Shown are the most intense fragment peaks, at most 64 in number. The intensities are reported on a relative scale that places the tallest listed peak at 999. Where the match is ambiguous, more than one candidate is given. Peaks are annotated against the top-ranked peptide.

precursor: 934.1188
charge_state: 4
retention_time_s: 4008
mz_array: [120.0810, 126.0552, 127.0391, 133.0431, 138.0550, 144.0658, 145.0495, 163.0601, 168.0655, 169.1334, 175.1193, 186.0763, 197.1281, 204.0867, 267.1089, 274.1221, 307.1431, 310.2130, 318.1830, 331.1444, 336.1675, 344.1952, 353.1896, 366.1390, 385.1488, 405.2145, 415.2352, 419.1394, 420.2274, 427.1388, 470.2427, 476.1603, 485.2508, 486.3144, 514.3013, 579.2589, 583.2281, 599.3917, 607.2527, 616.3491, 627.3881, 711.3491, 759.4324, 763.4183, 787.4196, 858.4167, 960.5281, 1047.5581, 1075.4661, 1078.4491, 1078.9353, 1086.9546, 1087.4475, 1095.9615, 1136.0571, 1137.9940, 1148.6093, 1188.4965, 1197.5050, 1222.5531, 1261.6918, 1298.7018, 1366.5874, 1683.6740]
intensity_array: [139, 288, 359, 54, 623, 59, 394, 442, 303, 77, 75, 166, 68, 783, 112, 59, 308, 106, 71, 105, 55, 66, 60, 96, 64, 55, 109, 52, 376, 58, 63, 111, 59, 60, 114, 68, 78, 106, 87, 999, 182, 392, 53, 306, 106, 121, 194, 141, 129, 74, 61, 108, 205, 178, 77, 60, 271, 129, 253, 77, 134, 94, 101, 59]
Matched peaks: y1 +R at 175.1193 | y3 +YF at 485.2508 | y5 +PE at 711.3491 | y6 +F at 858.4167 | y8 +GC[Carbamidomethyl] at 1075.4661 | y11 +GSF at 1366.5874 | b2 +EH at 267.1089 | b3 +C[Carbamidomethyl] at 427.1388 | b5 +GV at 583.2281 | oxonium HexNAc fragment at 138.0550 | oxonium HexNAc fragment at 144.0658 | oxonium HexNAc-2H2O at 168.0655 | oxonium HexNAc-H2O at 186.0763 | oxonium HexNAc at 204.0867 | oxonium HexHexNAc at 366.1390 | Y0++ at 1095.9615 | Y1++ at 1197.5050 | imm. F at 120.0810 | imm. C(cam) at 133.0431
Assignment: EHC[Carbamidomethyl]GVQN[Glycan:HexNAc2Hex7]GSFGC[Carbamidomethyl]FPEYFR picked at isotope +2 90%
Bond coverage: 9 of 17; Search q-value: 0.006; Source protein: Mucin-2 (Fcgbpl1, E9PVG8); Observed mass: 3732.446 Da (M+2 peak); Residues whose order the peaks leave open: E1-H2, G4-V5, Q6-N7, G8-F10, G11-C12, P14-E15, Y16-F17

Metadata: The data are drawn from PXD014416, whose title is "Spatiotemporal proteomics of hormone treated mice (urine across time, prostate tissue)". Organism of origin: Mus musculus. Recorded for this sample: material: prostate; treatment: untreated; time: 8 weeks. The peptides result from digestion with trypsin. Instrument and fragmentation method: Q Exactive, HCD.